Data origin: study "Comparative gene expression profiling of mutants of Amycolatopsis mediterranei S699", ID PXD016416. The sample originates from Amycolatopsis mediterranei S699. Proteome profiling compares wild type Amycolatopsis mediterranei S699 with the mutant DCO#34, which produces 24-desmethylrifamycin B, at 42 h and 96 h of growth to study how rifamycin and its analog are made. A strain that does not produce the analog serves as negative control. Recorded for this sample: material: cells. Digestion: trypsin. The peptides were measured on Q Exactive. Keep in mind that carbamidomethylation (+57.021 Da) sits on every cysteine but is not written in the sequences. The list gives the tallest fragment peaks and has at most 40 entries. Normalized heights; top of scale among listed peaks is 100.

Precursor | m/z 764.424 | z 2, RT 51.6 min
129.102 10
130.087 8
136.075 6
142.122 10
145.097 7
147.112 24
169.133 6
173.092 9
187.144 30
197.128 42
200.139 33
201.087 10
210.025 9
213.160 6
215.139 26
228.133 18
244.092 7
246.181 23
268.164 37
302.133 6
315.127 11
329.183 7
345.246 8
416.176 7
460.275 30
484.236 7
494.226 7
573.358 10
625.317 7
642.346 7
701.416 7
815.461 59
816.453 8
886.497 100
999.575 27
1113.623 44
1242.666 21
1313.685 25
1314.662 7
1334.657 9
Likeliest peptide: LTAENLANQIDVVK
Chance of being right: 99%
Modified residues: none; Chemical formula: C66H114N18O23; Theoretical neutral mass: 1526.8304 Da; Share of listed intensity explained: 86%; Bond coverage: 12 of 13; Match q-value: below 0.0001; From protein: Peptidase M16 (RAM_05840, A0A9R0U6M0); Neutral mass: 1526.833 Da; Order taken from the database: L1-T2
Labelled peaks: y1-H2O at 129.102, y1-NH3 at 130.087, int TA-CO at 145.097, y1 at 147.112, int TA at 173.092, a2 at 187.144, b2-H2O at 197.128, int NL-CO at 200.139, int AE at 201.087, b2 at 215.139, int NL at 228.133, int EN at 244.092, y2 at 246.181, b3-H2O at 268.164, int TAE at 302.133, int AEN at 315.127, y3 at 345.246, int TAEN at 416.176, y4 at 460.275, y5 at 573.358, b6-NH3 at 625.317, b6 at 642.346, y6 at 701.416, y7 at 815.461, y8 at 886.497, y9 at 999.575, y10 at 1113.623, y11 at 1242.666